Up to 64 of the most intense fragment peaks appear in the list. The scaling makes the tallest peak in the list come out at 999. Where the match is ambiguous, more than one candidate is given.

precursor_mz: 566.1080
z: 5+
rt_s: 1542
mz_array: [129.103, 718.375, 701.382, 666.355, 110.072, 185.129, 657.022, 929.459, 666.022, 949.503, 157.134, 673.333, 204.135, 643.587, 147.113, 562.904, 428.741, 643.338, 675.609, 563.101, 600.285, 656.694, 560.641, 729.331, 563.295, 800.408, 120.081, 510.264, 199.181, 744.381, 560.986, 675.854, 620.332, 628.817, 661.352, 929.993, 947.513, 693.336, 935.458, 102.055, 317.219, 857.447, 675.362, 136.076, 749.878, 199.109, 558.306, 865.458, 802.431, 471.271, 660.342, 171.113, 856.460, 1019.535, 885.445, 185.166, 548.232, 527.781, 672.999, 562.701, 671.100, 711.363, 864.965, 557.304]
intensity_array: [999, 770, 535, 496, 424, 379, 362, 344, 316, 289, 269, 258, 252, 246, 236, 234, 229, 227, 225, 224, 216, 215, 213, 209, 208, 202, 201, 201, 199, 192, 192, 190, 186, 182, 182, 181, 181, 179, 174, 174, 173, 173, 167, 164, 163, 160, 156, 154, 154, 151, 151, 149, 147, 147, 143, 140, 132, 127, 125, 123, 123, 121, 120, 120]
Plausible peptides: {"KKYDLAHIESGAIFREHIGGGTELGK": 0.90}
Modified residues: none; Molecular formula: C126H200N36O38; Theoretical neutral mass: 2825.4824 Da; Share of listed intensity explained: 46%; Cleavages seen: 12 of 25; Source protein: Adenylate kinase (adk, Q72AR0); Order taken from the database: Y3-H7, S10-R15, G20-E23
Assignments: 147.113 -> y1+, 204.135 -> y2+, 317.219 -> y3+, 661.352 -> y7+, 718.375 -> y8+, 864.965 -> y17++, 929.459 -> y18++, 857.447 -> y24+++, 129.103 -> b2++, 856.460 -> b7+, 428.741 -> b7++, 865.458 -> b15++, 929.993 -> b16++, 620.332 -> b16+++, 666.022 -> b17+++, 643.338 -> y7-H2O+, 562.701 -> precursor-NH3^5, 102.055 -> immonium E, 110.072 -> immonium H, 120.081 -> immonium F, 136.076 -> immonium Y, 562.904 -> precursor-NH3^5 iso1, 563.101 -> precursor-NH3^5 iso2, 666.355 -> b17+++ iso1

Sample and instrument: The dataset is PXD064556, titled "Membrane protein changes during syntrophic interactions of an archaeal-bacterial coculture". Species listed for the study: Nitratidesulfovibrio vulgaris str. Hildenborough and Methanococcus maripaludis S2. Experimental condition: material: whole cells; medium: CCMA medium, anaerobic, 37 °C; time: stationary phase. Protease used: trypsin. Run on Orbitrap Exploris 480, fragmented with HCD.